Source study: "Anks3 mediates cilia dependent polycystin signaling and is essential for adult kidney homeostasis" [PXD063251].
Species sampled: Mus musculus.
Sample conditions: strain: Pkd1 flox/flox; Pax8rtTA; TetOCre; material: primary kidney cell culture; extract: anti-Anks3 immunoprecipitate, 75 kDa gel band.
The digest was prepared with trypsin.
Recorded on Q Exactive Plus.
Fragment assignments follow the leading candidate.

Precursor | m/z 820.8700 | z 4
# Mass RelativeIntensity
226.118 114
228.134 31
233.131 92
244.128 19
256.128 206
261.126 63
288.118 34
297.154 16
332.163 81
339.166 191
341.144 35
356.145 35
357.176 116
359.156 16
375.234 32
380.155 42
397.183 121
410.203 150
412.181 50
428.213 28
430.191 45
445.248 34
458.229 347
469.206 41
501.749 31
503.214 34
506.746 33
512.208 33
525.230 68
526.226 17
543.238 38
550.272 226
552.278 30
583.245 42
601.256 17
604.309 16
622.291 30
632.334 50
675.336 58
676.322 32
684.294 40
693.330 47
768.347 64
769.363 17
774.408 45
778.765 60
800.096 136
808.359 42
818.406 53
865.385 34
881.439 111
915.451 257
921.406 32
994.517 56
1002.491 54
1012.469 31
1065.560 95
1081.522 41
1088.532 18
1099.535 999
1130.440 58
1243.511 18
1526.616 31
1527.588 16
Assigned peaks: [(375.234, "y3 +LSR"), (632.334, "y5 +QE"), (818.406, "y7 +GE"), (915.451, "y8 +P"), (458.229, "y8^2"), (1002.491, "y9 +S"), (501.749, "y9^2"), (1099.535, "y10 +P"), (550.272, "y10^2"), (256.128, "b3 +(ac)-AAA"), (357.176, "b4 +T"), (428.213, "b5 +A"), (543.238, "b6 +D"), (768.347, "b9 +PGA"), (244.128, "y4-NH3^2"), (1081.522, "y10-H2O"), (339.166, "b4-H2O"), (410.203, "b5-H2O"), (525.230, "b6-H2O"), (921.406, "b11-H2O"), (228.134, "a3"), (226.118, "int PQ"), (288.118, "int TAD"), (297.154, "int PQA"), (341.144, "int ADPG"), (359.156, "int ATAD"), (397.183, "int GNPQ"), (412.181, "int PGEQ"), (469.206, "int PQAGD")]
Likeliest peptide: (ac)-AAATADPGAGNPQAGDSSGGDSGGGLPSPGEQELSR [0.90]
Elemental formula: C131H206N42O57 | Precursor mass error: -0.1 ppm | Intensity explained: 69% | From protein: Ran-binding protein 10 (Ranbp10, Q6VN19) | Position in protein: 2-37 | Taxon: Mus musculus | Observed mass: 3279.451 Da